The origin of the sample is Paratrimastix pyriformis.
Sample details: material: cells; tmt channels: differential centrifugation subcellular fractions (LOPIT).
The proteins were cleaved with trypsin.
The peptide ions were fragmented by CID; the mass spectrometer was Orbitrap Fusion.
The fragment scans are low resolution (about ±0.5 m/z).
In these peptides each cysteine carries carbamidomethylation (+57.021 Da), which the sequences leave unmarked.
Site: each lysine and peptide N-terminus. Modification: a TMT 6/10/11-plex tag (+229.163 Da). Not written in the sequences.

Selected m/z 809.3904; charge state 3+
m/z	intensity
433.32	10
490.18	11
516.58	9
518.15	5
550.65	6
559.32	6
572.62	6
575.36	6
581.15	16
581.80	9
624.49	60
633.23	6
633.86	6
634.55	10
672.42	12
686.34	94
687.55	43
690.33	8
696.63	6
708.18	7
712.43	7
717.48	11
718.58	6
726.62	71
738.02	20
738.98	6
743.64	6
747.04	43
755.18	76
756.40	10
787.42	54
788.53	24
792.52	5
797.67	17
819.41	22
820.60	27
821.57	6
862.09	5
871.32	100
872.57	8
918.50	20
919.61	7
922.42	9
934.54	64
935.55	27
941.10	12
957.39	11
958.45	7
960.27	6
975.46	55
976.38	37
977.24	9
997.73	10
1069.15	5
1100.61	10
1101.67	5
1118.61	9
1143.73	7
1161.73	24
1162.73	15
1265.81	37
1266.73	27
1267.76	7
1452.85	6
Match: DVDLFDPSFWGMTPVEADR, probability 99%
PTMs: only the fixed ones
Molecular formula: C107[13C]4H161N24[15N]O34S
Theoretical neutral mass: 2425.1463 Da
Mass error: +1.3 ppm
Explained intensity: 70%
Bonds covered: 12 of 18
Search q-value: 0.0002
Protein's organism: Paratrimastix pyriformis
Assignments: 490.18 [y4], 559.32 [b3], 624.49 [b9-H2O 2+], 672.42 [b4], 686.34 [y6], 717.48 [b10-H2O 2+], 726.62 [b10 2+], 738.02 [y13-H2O 2+], 747.04 [y13 2+], 755.18 [b11 2+], 787.42 [y7], 788.53 [y7 iso1], 819.41 [b5], 820.60 [b12 2+], 862.09 [b13-H2O 2+], 871.32 [b13 2+], 918.50 [y8], 934.54 [b6 or y16 2+], 975.46 [y9], 976.38 [y9 iso1], 1069.15 [b17 2+], 1100.61 [b8-H2O], 1101.67 [b8-H2O iso1], 1118.61 [b8], 1265.81 [b9], 1266.73 [b9 iso1]